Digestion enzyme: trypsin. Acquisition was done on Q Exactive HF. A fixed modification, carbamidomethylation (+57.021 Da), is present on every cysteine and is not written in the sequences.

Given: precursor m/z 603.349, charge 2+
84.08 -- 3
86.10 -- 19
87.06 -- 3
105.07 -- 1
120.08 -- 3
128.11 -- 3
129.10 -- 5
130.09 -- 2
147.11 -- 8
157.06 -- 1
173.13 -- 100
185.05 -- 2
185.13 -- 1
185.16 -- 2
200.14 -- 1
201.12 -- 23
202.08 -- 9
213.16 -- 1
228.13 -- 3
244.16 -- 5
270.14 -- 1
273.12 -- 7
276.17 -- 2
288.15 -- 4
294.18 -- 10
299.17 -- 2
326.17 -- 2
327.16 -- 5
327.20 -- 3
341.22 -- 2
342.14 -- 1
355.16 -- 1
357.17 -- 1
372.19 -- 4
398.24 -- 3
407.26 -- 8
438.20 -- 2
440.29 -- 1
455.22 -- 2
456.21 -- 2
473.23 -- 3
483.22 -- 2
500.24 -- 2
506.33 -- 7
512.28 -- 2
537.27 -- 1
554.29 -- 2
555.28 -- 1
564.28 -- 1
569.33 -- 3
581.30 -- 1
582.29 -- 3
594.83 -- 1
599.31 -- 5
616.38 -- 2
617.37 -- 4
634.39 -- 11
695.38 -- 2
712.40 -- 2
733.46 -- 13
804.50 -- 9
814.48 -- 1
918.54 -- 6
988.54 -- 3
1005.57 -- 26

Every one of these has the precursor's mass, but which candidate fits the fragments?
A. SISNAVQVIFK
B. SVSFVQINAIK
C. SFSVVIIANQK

A (SISNAVQVIFK).

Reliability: 99%
Explained peaks: 84.08 [immonium K-NH3]; 86.10 [immonium L/I]; 87.06 [immonium N]; 120.08 [immonium F]; 129.10 [y1-H2O]; 130.09 [y1-NH3]; 147.11 [y1]; 173.13 [a2]; 185.16 [internal-VI-CO]; 200.14 [internal-VQ-CO]; 201.12 [b2]; 202.08 [internal-SN]; 213.16 [internal-VI]; 228.13 [internal-VQ]; 270.14 [b3-H2O]; 273.12 [internal-SNA]; 276.17 [y2-H2O]; 288.15 [b3]; 294.18 [y2]; 299.17 [internal-AVQ]; 327.20 [internal-VQV]; 341.22 [internal-QVI]; 372.19 [internal-SNAV]; 398.24 [internal-AVQV]; 407.26 [y3]; 440.29 [internal-VQVI]; 455.22 [b5-H2O]; 456.21 [b5-NH3]; 473.23 [b5]; 506.33 [y4]; 554.29 [b6-H2O]; 555.28 [b6-NH3]; 594.83 [p-NH3++]; 617.37 [y5-NH3]; 634.39 [y5]; 733.46 [y6]; 804.50 [y7]; 918.54 [y8]; 988.54 [y9-NH3]; 1005.57 [y9]